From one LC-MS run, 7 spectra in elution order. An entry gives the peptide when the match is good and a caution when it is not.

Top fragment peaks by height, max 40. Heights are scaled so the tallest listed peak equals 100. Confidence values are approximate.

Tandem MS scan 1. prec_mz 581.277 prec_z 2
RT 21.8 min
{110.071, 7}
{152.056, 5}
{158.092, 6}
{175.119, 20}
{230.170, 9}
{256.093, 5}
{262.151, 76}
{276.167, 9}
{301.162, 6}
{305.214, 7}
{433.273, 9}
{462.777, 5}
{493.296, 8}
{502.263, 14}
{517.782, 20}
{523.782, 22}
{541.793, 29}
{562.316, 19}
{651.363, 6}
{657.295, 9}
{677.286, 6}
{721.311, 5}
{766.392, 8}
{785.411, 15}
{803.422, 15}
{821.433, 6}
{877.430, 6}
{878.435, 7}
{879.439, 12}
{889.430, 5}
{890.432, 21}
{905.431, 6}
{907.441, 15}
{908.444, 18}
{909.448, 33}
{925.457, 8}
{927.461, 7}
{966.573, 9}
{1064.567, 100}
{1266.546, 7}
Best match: no reliable match

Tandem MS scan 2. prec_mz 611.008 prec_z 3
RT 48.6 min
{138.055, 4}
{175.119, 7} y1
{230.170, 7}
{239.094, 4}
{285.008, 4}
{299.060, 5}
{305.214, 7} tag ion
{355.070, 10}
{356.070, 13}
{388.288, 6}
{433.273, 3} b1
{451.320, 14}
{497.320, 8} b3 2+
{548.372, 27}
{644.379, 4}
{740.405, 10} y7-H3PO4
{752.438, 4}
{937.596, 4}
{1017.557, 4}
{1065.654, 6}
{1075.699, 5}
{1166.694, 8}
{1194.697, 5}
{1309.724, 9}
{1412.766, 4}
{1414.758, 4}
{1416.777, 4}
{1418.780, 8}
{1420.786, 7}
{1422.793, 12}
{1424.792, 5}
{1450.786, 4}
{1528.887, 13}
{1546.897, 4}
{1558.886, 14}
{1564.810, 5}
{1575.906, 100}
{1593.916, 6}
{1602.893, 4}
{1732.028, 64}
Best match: (+304.21)-QQK(+304.21)PTLS(+79.97)GQR (speculative, 35%) / (+304.21)-QQK(+304.21)PT(+79.97)LSGQR (speculative, 15%)

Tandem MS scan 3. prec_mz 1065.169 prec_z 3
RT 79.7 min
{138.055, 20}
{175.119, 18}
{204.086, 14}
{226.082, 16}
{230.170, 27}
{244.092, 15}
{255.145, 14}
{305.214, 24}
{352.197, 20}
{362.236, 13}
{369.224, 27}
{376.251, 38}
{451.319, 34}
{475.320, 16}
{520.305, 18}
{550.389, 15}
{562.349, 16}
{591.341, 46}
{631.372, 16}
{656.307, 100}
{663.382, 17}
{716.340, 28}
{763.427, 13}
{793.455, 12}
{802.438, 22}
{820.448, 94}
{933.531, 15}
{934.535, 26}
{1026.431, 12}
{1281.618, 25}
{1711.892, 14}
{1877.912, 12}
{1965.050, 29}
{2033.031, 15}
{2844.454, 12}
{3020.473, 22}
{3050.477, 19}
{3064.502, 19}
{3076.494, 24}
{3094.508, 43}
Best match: unassigned

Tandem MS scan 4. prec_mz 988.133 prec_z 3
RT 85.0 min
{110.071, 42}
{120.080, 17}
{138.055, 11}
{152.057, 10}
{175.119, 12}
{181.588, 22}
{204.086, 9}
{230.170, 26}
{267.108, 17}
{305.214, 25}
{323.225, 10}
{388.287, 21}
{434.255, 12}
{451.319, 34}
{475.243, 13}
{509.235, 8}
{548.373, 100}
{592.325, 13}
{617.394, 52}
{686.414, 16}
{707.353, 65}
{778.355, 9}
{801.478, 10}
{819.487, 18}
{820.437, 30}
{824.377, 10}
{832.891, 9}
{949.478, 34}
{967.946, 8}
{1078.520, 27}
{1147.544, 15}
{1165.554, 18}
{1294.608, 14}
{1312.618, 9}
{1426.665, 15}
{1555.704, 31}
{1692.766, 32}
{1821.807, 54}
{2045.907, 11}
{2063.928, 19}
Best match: unidentified

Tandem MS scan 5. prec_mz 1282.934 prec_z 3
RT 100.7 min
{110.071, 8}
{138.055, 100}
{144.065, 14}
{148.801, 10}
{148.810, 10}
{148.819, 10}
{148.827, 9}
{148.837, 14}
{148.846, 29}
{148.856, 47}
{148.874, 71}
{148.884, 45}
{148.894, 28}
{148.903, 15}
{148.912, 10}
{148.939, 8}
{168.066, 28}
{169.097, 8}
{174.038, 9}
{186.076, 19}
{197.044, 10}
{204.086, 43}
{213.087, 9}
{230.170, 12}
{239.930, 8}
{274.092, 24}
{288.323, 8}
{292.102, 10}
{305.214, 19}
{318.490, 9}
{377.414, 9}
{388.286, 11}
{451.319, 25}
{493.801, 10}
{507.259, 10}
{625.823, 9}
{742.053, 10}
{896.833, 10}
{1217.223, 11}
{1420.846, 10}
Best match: no confident match

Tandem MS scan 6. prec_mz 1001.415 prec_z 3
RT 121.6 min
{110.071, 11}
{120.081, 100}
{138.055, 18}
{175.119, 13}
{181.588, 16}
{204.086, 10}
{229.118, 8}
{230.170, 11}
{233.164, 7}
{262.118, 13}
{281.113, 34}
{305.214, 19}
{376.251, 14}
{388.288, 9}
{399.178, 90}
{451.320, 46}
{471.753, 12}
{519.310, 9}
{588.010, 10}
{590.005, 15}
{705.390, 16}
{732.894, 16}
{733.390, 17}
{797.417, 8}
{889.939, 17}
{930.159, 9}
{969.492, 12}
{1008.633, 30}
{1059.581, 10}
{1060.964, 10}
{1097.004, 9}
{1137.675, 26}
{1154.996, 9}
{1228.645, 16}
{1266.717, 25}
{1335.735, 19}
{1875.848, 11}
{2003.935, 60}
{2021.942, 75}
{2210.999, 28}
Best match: unknown

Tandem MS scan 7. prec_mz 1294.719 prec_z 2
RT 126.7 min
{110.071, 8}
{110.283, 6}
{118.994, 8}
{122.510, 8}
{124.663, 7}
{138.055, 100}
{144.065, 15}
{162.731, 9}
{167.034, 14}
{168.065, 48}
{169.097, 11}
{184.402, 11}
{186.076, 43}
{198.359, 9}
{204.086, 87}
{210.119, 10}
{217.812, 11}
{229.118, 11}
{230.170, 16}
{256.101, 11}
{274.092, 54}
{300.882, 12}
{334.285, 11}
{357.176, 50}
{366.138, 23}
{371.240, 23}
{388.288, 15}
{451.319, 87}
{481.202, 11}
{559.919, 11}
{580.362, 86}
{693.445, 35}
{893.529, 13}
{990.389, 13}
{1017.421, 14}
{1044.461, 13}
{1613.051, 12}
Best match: not identified

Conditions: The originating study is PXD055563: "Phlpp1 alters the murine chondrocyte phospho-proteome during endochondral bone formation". Taxon: Mus musculus. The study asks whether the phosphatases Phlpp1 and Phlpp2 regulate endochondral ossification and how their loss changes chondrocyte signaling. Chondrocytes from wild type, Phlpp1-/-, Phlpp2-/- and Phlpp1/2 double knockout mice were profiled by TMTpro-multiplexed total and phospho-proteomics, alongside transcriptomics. Protease: trypsin. Acquired on Orbitrap Fusion Lumos.